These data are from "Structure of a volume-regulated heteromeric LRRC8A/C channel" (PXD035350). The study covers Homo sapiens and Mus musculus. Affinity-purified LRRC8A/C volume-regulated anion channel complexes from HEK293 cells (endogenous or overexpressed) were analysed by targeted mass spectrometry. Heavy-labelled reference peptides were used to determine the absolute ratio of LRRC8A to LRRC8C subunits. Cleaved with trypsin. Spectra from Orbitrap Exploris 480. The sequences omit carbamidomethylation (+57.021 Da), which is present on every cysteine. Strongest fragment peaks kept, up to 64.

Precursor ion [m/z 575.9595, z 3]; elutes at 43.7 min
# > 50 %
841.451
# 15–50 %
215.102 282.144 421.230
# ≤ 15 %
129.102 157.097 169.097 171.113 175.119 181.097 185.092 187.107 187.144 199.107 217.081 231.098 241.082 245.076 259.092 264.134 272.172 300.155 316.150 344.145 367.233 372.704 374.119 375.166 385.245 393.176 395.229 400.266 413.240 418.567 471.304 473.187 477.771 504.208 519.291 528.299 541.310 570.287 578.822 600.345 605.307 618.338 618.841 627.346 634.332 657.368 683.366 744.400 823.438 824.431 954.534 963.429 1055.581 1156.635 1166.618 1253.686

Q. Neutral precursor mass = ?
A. 1724.857 Da, where the mass equals 3 times (m/z − 1.00728).

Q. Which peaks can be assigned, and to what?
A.
ion	m/z
y1	175.119
y2	272.172
y3	400.266
y4	471.304
y5	600.345
y6	657.368
y7	744.400
y7^2	372.704
y8	841.451
y8^2	421.230
y9	954.534
y9^2	477.771
y10	1055.581
y10^2	528.299
y11	1156.635
y11^2	578.822
y12	1253.686
y12^2	627.346
b2	215.102
b3	344.145
b4	473.187
y8-H2O	823.438
y8-NH3	824.431
y10-H2O^2	519.291
y12-H2O^2	618.338
a2	187.107
a3	316.150
precursor-NH3^3	570.287
internal-PS-CO	157.097
internal-PT-CO	171.113
internal-PT-H2O	181.097
internal-PS	185.092
internal-PT	199.107
internal-DE-CO	217.081
internal-EE-CO	231.098
internal-EE-H2O	241.082
internal-DE	245.076
internal-EE	259.092
internal-PTT-H2O	282.144
internal-PTT	300.155
internal-DEE	374.119
internal-PTTL	413.240
y12-H2O^2 M+1	618.841

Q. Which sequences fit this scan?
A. VDEEPTTLPSGEAKPR
Certainty: 0.99